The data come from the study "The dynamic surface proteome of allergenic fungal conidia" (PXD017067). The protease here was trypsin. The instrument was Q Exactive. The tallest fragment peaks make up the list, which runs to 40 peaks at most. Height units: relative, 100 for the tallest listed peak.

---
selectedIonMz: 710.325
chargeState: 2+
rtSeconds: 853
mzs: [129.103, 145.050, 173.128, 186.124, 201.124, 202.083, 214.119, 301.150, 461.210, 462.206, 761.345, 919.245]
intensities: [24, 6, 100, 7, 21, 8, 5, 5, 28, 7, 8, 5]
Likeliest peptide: TVNSGEADGKPMDV (confidence 0.60)
Precursor neutral mass: 1418.635 Da
Labelled peaks: a2 at 173.128, int. GK at 186.124, b2 at 201.124, int. NS at 202.083, int. VN at 214.119, int. VNS at 301.150, y4 at 461.210, y7 at 761.345